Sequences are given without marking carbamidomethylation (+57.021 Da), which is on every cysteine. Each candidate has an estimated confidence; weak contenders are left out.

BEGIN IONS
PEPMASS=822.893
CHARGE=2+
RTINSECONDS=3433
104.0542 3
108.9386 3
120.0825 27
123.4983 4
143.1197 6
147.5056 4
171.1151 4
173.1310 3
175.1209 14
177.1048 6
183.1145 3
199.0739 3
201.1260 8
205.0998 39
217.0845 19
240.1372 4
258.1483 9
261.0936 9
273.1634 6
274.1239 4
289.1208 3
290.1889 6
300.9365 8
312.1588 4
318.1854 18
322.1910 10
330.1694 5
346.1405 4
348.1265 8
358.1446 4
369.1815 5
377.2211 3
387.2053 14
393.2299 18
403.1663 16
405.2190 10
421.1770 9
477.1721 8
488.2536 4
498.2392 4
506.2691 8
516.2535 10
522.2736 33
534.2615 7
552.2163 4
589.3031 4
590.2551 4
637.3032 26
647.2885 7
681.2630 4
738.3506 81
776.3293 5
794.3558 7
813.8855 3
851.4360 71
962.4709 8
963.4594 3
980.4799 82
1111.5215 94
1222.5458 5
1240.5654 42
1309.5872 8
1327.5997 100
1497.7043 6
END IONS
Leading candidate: FGISEMEITDEAFR
ID confidence: firm, 99%
Competing matches: n/a
Modifications: none
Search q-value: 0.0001
Protein match: Ornithine carbamoyltransferase (argF, A0AAW9K323)
Protein's organism: Carnobacterium maltaromaticum
Residues whose order the peaks leave open: none
Ion assignments: [(104.0542, "imm M"), (120.0825, "imm F"), (143.1197, "int GI-CO"), (171.1151, "int GI"), (173.1310, "int IS-CO"), (175.1209, "y1"), (177.1048, "a2"), (183.1145, "int IS-H2O"), (199.0739, "int SE-H2O"), (201.1260, "int IS"), (205.0998, "b2"), (217.0845, "int SE"), (240.1372, "int GIS-H2O"), (258.1483, "int GIS"), (261.0936, "int EM"), (290.1889, "a3"), (312.1588, "int ISE-H2O"), (318.1854, "b3"), (322.1910, "y2"), (330.1694, "int ISE"), (348.1265, "int SEM"), (377.2211, "a4"), (387.2053, "b4-H2O"), (393.2299, "y3"), (405.2190, "b4"), (477.1721, "int SEME"), (506.2691, "a5"), (516.2535, "b5-H2O"), (522.2736, "y4"), (534.2615, "b5"), (637.3032, "y5"), (647.2885, "b6-H2O"), (738.3506, "y6"), (794.3558, "b7"), (813.8855, "p-H2O++"), (851.4360, "y7"), (962.4709, "y8-H2O"), (963.4594, "y8-NH3"), (980.4799, "y8"), (1111.5215, "y9"), (1222.5458, "y10-H2O"), (1240.5654, "y10"), (1309.5872, "y11-H2O"), (1327.5997, "y11"), (1497.7043, "y13")]

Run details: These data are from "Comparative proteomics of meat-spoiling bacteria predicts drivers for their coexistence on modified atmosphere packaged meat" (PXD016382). Conditions of this sample: material: bacterial cells; medium: meat simulation medium; time: exponential growth phase. The protease used was trypsin. MS2 spectra: HCD, acquired on Q Exactive HF-X.